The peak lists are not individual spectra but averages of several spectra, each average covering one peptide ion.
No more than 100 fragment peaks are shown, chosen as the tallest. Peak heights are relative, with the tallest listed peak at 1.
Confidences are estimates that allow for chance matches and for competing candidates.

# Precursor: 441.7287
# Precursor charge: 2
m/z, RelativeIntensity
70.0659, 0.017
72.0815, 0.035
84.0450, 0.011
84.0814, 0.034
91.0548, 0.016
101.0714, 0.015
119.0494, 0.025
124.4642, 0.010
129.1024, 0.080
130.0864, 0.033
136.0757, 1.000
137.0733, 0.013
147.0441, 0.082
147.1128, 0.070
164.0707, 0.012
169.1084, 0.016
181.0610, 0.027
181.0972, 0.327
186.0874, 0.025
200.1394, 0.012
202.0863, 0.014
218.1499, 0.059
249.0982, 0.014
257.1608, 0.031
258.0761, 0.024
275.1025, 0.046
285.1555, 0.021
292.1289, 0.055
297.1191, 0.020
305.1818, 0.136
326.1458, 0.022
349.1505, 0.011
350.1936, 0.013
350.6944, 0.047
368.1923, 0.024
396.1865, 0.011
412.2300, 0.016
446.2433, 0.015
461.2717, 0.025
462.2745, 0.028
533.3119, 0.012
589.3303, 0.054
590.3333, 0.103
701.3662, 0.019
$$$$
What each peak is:
* 147.11 = y1 +K
* 218.15 = y2 +A
* 446.24 = y4 +PM
* 129.10 = y1-H2O
* 130.09 = y1-NH3
* 200.14 = y2-H2O
* 249.10 = b2-H2O
* 70.07 = imm. P
* 72.08 = imm. V
* 84.05 = imm. E-H2O
* 84.08 = imm. K-NH3
Shortlist: {"EHAVPMAK": 0.90}
Matched intensity: 14%
Residues whose order the peaks leave open: E1-V4, P5-M6

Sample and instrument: The origin of the sample is Escherichia coli. The experiment used HCD for fragmentation.